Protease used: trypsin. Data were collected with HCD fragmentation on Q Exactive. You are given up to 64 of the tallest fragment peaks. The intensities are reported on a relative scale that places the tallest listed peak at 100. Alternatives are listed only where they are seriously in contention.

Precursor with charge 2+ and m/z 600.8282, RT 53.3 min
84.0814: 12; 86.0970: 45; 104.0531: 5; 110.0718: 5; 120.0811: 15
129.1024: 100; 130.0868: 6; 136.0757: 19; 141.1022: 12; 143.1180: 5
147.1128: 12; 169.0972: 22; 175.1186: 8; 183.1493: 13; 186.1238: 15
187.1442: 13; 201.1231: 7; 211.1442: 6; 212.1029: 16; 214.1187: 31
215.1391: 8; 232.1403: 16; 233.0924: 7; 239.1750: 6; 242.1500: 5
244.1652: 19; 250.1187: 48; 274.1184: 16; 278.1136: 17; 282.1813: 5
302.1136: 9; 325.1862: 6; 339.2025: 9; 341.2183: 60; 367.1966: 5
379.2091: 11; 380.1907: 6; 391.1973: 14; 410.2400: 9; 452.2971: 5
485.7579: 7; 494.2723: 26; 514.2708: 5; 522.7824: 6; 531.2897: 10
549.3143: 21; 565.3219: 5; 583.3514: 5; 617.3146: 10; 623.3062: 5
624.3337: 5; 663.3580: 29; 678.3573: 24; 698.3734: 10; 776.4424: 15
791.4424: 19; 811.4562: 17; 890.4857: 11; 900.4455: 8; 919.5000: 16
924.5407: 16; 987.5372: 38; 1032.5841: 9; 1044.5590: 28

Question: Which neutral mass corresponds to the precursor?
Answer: Subtract 1.00728 from the m/z and multiply the result by 2: 1199.642 Da.

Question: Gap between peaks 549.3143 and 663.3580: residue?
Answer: Observed 114.0437, residue mass 114.0429, matched to asparagine (N).

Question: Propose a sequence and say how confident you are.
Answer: (cam)-VGPNLNGLFGR
Confidence in the match: highly likely

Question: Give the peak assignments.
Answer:
175.1186: y1
232.1403: y2
379.2091: y3
549.3143: y5
663.3580: y6
776.4424: y7
890.4857: y8
987.5372: y9
494.2723: y9(2+)
1044.5590: y10
522.7824: y10(2+)
214.1187: b2
485.7579: y9-NH3(2+)
514.2708: y10-NH3(2+)
129.1024: a1
186.1238: a2
212.1029: int. PN
325.1862: int. PNL
86.0970: L/I immonium
120.0811: F immonium

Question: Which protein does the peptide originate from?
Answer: Cytochrome c domain-containing protein (PSYICH_LOCUS1919, A0A9P0CIY4), residues 33 to 43.

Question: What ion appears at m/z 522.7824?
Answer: Ion: y10(2+). m/z: 522.7824. Corresponds to the last 10 residues (GPNLNGLFGR), charge 2+.

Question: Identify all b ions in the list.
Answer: b2.